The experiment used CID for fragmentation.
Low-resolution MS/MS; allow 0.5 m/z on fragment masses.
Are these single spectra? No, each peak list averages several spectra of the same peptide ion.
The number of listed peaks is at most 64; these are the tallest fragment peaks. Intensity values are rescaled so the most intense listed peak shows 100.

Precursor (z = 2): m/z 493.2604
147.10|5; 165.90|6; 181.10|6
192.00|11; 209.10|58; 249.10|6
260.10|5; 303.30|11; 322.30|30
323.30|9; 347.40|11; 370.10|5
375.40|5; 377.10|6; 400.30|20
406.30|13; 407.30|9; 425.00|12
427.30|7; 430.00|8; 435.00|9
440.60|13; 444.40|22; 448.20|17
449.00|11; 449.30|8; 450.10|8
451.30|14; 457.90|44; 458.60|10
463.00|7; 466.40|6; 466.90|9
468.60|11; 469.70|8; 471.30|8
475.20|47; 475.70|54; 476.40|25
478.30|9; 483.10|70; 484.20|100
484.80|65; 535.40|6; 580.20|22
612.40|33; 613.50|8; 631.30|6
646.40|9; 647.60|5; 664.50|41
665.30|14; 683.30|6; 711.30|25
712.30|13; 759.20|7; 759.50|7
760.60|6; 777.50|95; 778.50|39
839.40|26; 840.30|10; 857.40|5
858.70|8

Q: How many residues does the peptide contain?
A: The peptide has 8 residues.

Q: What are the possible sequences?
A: AHIEEMKK, probability 99%

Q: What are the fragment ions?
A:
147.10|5 y1; 165.90|6 ?; 181.10|6 a2
192.00|11 ?; 209.10|58 b2; 249.10|6 ?
260.10|5 ?; 303.30|11 ?; 322.30|30 b3
323.30|9 ?; 347.40|11 ?; 370.10|5 ?
375.40|5 ?; 377.10|6 ?; 400.30|20 ?
406.30|13 y3; 407.30|9 ?; 425.00|12 ?
427.30|7 ?; 430.00|8 ?; 435.00|9 ?
440.60|13 ?; 444.40|22 ?; 448.20|17 ?
449.00|11 ?; 449.30|8 ?; 450.10|8 ?
451.30|14 b4; 457.90|44 y7 2+; 458.60|10 ?
463.00|7 ?; 466.40|6 ?; 466.90|9 ?
468.60|11 ?; 469.70|8 ?; 471.30|8 ?
475.20|47 ?; 475.70|54 ?; 476.40|25 ?
478.30|9 ?; 483.10|70 ?; 484.20|100 precursor-H2O 2+
484.80|65 ?; 535.40|6 y4; 580.20|22 b5
612.40|33 ?; 613.50|8 ?; 631.30|6 ?
646.40|9 y5-H2O; 647.60|5 ?; 664.50|41 y5
665.30|14 ?; 683.30|6 a6; 711.30|25 b6
712.30|13 b6 13C; 759.20|7 ?; 759.50|7 y6-H2O
760.60|6 ?; 777.50|95 y6; 778.50|39 y6 13C
839.40|26 b7; 840.30|10 b7 13C; 857.40|5 ?
858.70|8 ?

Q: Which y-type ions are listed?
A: y1, y3, y4, y5, y6 and y7.

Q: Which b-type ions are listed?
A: b2, b3, b4, b5, b6 and b7.